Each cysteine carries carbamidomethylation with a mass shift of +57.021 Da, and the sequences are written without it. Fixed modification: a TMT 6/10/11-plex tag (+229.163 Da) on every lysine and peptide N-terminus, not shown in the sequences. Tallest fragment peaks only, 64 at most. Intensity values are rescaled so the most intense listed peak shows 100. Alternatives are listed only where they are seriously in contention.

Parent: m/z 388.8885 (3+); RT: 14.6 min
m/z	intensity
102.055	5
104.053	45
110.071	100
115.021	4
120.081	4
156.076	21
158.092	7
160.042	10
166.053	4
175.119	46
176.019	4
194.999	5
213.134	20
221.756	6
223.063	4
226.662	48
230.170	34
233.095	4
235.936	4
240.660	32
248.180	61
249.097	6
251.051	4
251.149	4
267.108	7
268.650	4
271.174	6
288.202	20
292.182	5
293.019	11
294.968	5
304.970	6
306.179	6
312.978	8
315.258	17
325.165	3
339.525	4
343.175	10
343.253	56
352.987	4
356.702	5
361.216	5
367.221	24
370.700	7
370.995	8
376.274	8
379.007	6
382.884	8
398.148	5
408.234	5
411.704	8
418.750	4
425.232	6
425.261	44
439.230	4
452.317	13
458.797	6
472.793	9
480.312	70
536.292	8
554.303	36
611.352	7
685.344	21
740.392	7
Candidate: LHMQ(+0.98)HIR
Confidence: confident
Mods: deamidation on Q4
Elemental formula: C48[13C]4H86N15[15N]O12S
Calculated monoisotopic mass: 1163.6436 Da
Precursor error: +0.0 ppm
Share of listed intensity explained: 67%
Source protein: Adenylyl-sulfate reductase subunit alpha (DQK91_00230, A0A6P1ZPA3)
Position in protein: 606-612
Taxon: Oceanidesulfovibrio marinus
Measured neutral mass: 1163.644 Da
Order taken from the database: none
Ion assignments:
102.055	5	none
104.053	45	imm. M
110.071	100	imm. H
115.021	4	none
120.081	4	none
156.076	21	none
158.092	7	y1-NH3
160.042	10	none
166.053	4	none
175.119	46	y1
176.019	4	none
194.999	5	none
213.134	20	y3(2+)
221.756	6	none
223.063	4	none
226.662	48	none
230.170	34	tag ion
233.095	4	none
235.936	4	none
240.660	32	b2(2+)
248.180	61	none
249.097	6	none
251.051	4	none
251.149	4	internal HI
267.108	7	internal Q(+0.98)H
268.650	4	none
271.174	6	y2-NH3
288.202	20	y2
292.182	5	none
293.019	11	none
294.968	5	none
304.970	6	none
306.179	6	b3(2+)
312.978	8	none
315.258	17	a1
325.165	3	none
339.525	4	none
343.175	10	y5(2+)
343.253	56	b1
352.987	4	none
356.702	5	none
361.216	5	none
367.221	24	none
370.700	7	b4(2+)
370.995	8	none
376.274	8	none
379.007	6	none
382.884	8	precursor-H2O(3+)
398.148	5	internal HMQ(+0.98)
408.234	5	y3-NH3
411.704	8	y6(2+)
418.750	4	none
425.232	6	none
425.261	44	y3
439.230	4	b5(2+)
452.317	13	a2
458.797	6	none
472.793	9	none
480.312	70	b2
536.292	8	y4-H2O
554.303	36	y4
611.352	7	b3
685.344	21	y5
740.392	7	b4

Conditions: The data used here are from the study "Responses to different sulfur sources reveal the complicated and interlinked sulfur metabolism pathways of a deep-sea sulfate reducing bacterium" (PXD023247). The sample is from Oceanidesulfovibrio marinus. The sample: run type: fraction series; strain: CS1; material: cells. The digestion used trypsin. How were the spectra acquired? On Q Exactive Plus, using HCD.